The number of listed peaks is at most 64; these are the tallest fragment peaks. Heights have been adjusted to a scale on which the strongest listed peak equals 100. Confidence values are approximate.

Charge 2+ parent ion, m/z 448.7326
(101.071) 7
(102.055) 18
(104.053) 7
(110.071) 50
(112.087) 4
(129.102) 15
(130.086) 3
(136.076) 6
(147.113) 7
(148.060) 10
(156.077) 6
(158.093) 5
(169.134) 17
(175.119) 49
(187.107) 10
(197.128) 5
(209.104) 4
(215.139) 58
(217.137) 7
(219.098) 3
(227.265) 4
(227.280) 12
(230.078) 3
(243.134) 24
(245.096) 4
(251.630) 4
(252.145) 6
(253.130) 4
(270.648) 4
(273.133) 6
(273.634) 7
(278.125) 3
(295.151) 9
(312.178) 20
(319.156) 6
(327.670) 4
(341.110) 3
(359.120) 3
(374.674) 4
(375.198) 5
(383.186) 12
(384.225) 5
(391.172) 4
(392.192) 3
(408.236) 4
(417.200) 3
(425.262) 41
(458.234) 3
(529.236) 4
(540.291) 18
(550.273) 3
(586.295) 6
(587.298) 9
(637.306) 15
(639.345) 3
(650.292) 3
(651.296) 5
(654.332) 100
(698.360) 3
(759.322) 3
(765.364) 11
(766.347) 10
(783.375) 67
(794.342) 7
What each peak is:
y1 175.119
y2 312.178
y3 425.262
y4 540.291
y4 2+ 270.648
y5 654.332
y5 2+ 327.670
y6 783.375
y6 2+ 392.192
b2 243.134
y1-NH3 158.093
y2-NH3 295.151
y3-NH3 408.236
y5-NH3 637.306
y5-NH3 2+ 319.156
y6-H2O 765.364
y6-NH3 766.347
y6-H2O 2+ 383.186
a2 215.139
int. ND 230.078
int. END-H2O 341.110
int. END 359.120
imm. E 102.055
imm. H 110.071
imm. R-NH3 112.087
Top hit: LENDLHR (99%)
Formula: C37H61N13O13 | Monoisotopic mass: 895.4512 Da | Matched intensity: 70% | Backbone bonds with an ion: 6 of 6 | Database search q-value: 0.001 | Specificity: one end was not made by the enzyme | Stretches of unproven order: none

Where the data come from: Proteolysis: trypsin. Fragmentation technique: HCD.